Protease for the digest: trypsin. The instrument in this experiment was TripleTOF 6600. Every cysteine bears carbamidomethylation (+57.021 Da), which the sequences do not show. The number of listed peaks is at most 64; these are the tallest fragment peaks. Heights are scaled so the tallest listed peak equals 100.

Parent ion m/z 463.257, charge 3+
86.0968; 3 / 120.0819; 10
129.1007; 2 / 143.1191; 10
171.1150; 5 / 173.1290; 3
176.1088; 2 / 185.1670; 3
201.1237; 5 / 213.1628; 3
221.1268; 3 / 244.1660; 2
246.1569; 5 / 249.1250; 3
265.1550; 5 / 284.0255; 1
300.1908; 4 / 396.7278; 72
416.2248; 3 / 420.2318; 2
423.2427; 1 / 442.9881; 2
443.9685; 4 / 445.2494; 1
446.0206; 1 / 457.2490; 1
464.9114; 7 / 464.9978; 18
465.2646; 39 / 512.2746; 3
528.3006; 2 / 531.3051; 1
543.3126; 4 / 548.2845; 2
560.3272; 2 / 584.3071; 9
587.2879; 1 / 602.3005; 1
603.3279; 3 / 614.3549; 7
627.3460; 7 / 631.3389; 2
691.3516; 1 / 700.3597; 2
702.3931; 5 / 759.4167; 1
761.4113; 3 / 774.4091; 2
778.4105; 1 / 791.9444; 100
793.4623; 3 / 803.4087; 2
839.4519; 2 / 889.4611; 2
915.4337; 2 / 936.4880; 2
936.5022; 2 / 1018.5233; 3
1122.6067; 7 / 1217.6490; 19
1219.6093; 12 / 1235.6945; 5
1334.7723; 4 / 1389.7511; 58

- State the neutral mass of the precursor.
  Subtract 1.00728 from the m/z and multiply the result by 3: 1386.749 Da.

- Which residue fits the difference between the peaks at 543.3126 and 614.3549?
  The spacing of 71.0423 matches alanine (A), whose residue mass is 71.0371.

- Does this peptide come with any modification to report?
  No reportable modification.

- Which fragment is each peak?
  86.0968 is immonium L/I | 120.0819 is immonium F | 129.1007 is y1-H2O | 143.1191 is a2 | 171.1150 is b2 | 244.1660 is y2 | 445.2494 is y8^2 | 457.2490 is precursor-H2O^3 | 543.3126 is y5 | 614.3549 is y6 | 627.3460 is b6 | 761.4113 is y7 | 774.4091 is b7 | 889.4611 is y8 | 1018.5233 is y9 | 1217.6490 is y11

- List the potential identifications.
  AVAKEQFAADLPK
Probability correct: 0.99
Could also be: -

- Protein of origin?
  Glutamate synthase [NADPH] large chain (gltB, A0A5E6N0B1), residues 71 to 83.

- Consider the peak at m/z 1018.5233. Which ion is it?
  Ion y9 is the peak at m/z 1018.5233: the last 9 residues (EQFAADLPK), charge 1+.